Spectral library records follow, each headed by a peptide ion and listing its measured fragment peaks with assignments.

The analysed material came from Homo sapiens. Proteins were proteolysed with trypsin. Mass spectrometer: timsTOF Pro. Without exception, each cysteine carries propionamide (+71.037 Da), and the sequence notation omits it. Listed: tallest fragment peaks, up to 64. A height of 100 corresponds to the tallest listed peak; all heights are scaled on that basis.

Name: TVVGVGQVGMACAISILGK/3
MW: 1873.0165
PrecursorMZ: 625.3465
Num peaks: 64
158.050 15
300.199 14
318.649 15
321.182 16
356.150 13
372.200 14
399.229 23
414.238 15
419.181 15
427.162 14
430.300 17 y4
431.190 13
438.256 20 y8++
438.277 22 b5-H2O
441.250 62
444.216 37
454.212 16
466.137 14
495.302 16 b6-H2O
504.251 14
517.240 15
517.335 88 y5
524.288 13
528.716 13
540.305 14
586.363 29
597.332 20
602.340 13
606.328 13
620.319 13
623.361 14 b7-H2O
630.424 83 y6
632.315 15
641.309 18
641.363 37 b7
662.317 13
674.263 18
700.349 14
701.453 88 y7
703.352 32
705.313 19
722.418 15 b8-H2O
726.414 15
742.420 14
755.467 31
760.378 26
771.725 13
773.437 16
779.441 32 b9-H2O
787.362 16
797.452 40 b9
798.409 13
875.500 100 y8
887.481 20
892.382 16
901.463 26
929.491 14
946.537 62 y9
983.526 14
1078.581 19
1134.596 50 y11
1135.526 14
1245.050 14
1420.733 13
Confidence: 99%